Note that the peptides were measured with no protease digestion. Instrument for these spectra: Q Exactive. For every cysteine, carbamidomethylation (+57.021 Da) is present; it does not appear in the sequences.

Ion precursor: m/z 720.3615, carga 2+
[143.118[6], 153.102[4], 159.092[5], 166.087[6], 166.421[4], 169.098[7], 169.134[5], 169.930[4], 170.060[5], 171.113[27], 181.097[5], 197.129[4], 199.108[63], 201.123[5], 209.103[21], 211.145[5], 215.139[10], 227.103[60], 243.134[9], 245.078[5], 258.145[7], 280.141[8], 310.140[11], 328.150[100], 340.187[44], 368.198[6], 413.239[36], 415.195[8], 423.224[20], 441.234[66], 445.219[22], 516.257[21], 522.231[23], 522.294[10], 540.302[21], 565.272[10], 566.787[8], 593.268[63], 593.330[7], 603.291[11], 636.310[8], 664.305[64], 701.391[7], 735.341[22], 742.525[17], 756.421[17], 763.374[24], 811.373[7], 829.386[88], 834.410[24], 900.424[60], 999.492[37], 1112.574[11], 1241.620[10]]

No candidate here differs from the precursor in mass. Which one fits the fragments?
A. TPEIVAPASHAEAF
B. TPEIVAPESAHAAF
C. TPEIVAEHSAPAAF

The answer is B, TPEIVAPESAHAAF. Matches among the b and y ions: 11 for A, 15 for B and 12 for C.

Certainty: 99%
Matched peaks:
- y1, 166.087
- int. AP, 169.098
- a2, 171.113
- b2-H2O, 181.097
- b2, 199.108
- int. AH, 209.103
- int. EI-CO, 215.139
- int. PE, 227.103
- int. EI, 243.134
- int. AHA, 280.141
- b3-H2O, 310.140
- b3, 328.150
- int. PEI, 340.187
- a4, 413.239
- y8++, 415.195
- b4-H2O, 423.224
- b4, 441.234
- y4, 445.219
- y5, 516.257
- int. PESAH, 522.231
- b5-H2O, 522.294
- b5, 540.302
- b11++, 566.787
- int. PESAHA, 593.268
- b6-H2O, 593.330
- y6, 603.291
- y8-H2O, 811.373
- y8, 829.386
- y9, 900.424
- y10, 999.492
- y11, 1112.574
- y12, 1241.620